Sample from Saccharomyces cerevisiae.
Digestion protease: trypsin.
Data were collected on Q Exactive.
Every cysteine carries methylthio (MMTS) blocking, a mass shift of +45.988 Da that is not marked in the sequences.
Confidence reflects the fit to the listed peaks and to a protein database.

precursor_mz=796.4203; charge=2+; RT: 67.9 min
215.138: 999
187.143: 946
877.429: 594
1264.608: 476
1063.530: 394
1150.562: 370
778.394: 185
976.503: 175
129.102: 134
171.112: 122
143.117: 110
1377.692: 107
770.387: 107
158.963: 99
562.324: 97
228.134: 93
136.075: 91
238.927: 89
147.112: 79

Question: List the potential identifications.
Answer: TLINSSVSNNNSTIK (prob. 99%)

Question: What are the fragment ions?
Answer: {"y1": 147.112, "y5": 562.324, "y8": 877.429, "y9": 976.503, "y10": 1063.530, "y11": 1150.562, "y12": 1264.608, "y13": 1377.692, "b2": 215.138, "y1-H2O": 129.102, "a2": 187.143, "IN internal": 228.134}

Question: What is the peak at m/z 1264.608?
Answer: Assignment for m/z 1264.608: y12, i.e. the last 12 residues (NSSVSNNNSTIK), charge 1+.

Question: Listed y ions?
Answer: y1, y5, y8, y9, y10, y11, y12 and y13.